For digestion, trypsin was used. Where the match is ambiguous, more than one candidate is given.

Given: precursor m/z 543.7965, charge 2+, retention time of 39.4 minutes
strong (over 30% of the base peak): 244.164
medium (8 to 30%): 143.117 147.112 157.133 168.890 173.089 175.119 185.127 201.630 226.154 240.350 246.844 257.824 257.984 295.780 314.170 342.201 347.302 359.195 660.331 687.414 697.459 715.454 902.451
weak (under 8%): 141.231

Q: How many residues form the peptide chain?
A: Length: 10 residues.

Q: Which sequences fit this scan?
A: LAEIVMADPK [high]

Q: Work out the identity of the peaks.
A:
ion	m/z
y1	147.112
y2	244.164
y3	359.195
y6	660.331
y8	902.451
b2	185.127
b3	314.170
y2-H2O	226.154
a2	157.133
int EIV	342.201

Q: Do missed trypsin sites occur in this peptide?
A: No.

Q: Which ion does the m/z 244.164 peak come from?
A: The peak at m/z 244.164 is y2: the last 2 residues (PK), charge 1+.

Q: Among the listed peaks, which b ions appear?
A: b2 and b3.